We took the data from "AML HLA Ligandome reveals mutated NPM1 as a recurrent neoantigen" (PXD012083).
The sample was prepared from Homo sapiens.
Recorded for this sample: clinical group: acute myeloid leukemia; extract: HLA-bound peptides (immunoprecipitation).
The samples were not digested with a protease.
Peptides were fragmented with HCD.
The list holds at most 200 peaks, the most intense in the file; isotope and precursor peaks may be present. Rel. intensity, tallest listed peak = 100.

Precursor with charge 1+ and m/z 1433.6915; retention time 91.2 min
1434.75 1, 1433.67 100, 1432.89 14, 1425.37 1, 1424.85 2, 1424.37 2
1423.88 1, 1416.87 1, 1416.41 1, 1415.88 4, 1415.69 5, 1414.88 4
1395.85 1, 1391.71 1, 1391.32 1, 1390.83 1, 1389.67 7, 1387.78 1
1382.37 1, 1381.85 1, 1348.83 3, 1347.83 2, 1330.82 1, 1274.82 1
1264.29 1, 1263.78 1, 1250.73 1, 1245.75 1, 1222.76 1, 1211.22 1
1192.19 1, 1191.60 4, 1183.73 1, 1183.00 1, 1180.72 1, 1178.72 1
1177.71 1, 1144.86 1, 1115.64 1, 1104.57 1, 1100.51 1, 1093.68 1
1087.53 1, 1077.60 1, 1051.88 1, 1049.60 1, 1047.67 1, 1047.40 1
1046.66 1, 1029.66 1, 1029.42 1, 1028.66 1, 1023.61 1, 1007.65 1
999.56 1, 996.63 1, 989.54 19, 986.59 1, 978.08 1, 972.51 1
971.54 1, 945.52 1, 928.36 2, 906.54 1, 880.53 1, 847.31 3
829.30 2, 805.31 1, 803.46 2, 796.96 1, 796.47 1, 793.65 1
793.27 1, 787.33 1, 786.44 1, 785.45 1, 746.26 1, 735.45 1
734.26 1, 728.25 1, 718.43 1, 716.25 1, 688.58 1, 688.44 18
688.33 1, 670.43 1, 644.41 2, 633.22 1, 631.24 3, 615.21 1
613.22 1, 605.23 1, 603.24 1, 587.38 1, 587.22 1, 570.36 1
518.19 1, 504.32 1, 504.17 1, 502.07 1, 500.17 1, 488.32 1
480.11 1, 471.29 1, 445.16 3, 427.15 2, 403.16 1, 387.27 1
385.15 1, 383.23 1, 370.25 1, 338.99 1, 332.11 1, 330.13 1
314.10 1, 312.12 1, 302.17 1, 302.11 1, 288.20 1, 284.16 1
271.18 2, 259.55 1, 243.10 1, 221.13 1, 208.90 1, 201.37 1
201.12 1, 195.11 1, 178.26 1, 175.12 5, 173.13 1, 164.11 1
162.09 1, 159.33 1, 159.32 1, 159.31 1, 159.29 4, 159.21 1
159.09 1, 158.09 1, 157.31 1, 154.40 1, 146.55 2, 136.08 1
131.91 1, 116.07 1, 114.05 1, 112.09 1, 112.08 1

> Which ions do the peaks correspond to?
175.12 [y1 +R], 288.20 [y2 +L], 387.27 [y3 +V], 488.32 [y4 +T], 587.38 [y5 +V], 688.44 [y6 +T], 803.46 [y7 +D], 989.54 [y8 +W], 1104.57 [y9 +D], 1191.60 [y10 +S], 114.05 [b1 +(ac)-A], 243.10 [b2 +E], 330.13 [b3 +S], 445.16 [b4 +D], 631.24 [b5 +W], 746.26 [b6 +D], 847.31 [b7 +T], 670.43 [y6-H2O], 785.45 [y7-H2O], 786.44 [y7-NH3], 971.54 [y8-H2O], 972.51 [y8-NH3], 1087.53 [y9-NH3], 728.25 [b6-H2O], 829.30 [b7-H2O], 928.36 [b8-H2O], 1029.42 [b9-H2O], 603.24 [a5], 1415.69 [parent-H2O], 173.13 [int. TV-CO], 201.12 [int. TV], 284.16 [int. TVT-H2O], 302.11 [int. DW], 302.17 [int. TVT], 314.10 [int. ESD-H2O], 332.11 [int. ESD], 385.15 [int. WDT-H2O], 403.16 [int. WDT], 504.17 [int. SDWD], 518.19 [int. ESDW], 112.09 [immonium R-NH3], 159.09 [immonium W]

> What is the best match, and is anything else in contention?
(ac)-AESDWDTVTVLR, confident

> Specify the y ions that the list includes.
y1, y2, y3, y4, y5, y6, y7, y8, y9 and y10.

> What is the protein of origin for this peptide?
Endothelial differentiation-related factor 1 (EDF1, O60869), residues 2 to 13.

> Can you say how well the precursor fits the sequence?
Using the theoretical m/z of 1433.6907, one obtains an error of +0.6 ppm.

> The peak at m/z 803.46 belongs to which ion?
You are looking at y7 at m/z 803.46, which corresponds to the last 7 residues (DTVTVLR), charge 1+.